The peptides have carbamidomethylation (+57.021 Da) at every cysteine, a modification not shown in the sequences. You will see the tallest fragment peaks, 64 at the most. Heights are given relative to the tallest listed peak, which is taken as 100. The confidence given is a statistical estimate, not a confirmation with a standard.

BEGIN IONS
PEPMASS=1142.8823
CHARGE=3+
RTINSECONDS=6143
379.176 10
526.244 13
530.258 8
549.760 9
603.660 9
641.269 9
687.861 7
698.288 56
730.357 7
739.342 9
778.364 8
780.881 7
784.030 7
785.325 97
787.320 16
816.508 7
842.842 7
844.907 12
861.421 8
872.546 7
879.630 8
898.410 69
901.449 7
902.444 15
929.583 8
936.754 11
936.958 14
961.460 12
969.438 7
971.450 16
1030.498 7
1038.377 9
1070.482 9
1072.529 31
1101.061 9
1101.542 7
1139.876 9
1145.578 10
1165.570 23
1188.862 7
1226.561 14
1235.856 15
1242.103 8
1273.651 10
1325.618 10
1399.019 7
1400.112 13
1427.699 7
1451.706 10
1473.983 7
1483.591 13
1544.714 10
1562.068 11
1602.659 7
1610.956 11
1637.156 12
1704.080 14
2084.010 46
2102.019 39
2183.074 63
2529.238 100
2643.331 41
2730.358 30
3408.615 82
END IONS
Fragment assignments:
m/z 379.176: y_3
m/z 526.244: y_4
m/z 641.269: y_5
m/z 698.288: y_6
m/z 778.364: b_8-H2O
m/z 785.325: y_7
m/z 861.421: y_16-NH3^2
m/z 898.410: y_8
m/z 969.438: y_9
m/z 1072.529: b_10
m/z 1226.561: y_11
m/z 1325.618: y_12
m/z 2084.010: b_20-H2O
m/z 2102.019: b_20
m/z 2183.074: b_21-H2O
m/z 2529.238: b_24
Putative IDs:
1) VPDTPANTYISITGEEIAQTVEQAISGDFM(ox)GR | fairly confident, 90%
PTMs: oxidation on M30
Molecular formula: C147H232N38O54S
Calculated mass: 3425.6297 Da
Precursor mass error: -1.3 ppm
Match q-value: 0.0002
Measured neutral mass: 3425.625 Da
Stretches of unproven order: V1-I10, S11-T20, E22-Q23, M30-R32

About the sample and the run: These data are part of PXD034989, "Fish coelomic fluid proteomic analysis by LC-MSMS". Digestion of the proteins employed trypsin. Recorded on timsTOF Pro.